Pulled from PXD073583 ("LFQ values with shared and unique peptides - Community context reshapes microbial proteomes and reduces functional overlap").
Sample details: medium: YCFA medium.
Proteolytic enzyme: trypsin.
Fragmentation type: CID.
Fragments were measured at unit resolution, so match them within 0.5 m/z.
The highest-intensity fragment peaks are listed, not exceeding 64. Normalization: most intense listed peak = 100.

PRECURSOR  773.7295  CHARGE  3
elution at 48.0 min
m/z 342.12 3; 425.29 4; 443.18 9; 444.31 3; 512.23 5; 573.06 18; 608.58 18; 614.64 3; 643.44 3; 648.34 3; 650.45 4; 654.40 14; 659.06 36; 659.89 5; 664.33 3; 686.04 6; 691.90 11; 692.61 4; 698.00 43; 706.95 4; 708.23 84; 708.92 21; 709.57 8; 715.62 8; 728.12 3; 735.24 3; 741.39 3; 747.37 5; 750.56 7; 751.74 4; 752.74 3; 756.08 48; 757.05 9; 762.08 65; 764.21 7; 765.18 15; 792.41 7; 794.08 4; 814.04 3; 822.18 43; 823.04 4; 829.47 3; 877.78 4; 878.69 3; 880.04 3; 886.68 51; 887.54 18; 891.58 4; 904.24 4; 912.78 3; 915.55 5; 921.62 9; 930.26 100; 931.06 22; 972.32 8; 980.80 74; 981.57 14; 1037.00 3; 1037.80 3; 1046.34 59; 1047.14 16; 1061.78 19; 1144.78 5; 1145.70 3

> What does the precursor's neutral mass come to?
2318.167 Da, where the mass equals 3 times (m/z − 1.00728).

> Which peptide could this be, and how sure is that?
EVMTSENLVTAPAGTTLEEAKK [0.99]

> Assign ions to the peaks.
1144.78	y11
573.06	y11++
608.58	y12++
659.06	y13++
708.23	y14++
765.18	y15++
822.18	y16++
886.68	y17++
930.26	y18++
980.80	y19++
654.40	y19+++
1046.34	y20++
698.00	y20+++
756.08	y15-H2O++
342.12	b3-H2O
443.18	b4-H2O
691.90	b14-H2O++ or y20-H2O+++
444.31	b4-H2O isotope
1145.70	y11 isotope

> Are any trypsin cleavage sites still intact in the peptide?
No cut occurred after K21, so the count is 1.

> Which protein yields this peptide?
Inosine-5'-monophosphate dehydrogenase (guaB, A0A1M6F4A8, Butyrivibrio fibrisolvens), residues 150 to 171.

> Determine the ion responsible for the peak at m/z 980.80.
m/z 980.80 = y19++; the last 19 residues (TSENLVTAPAGTTLEEAKK), charge 2+.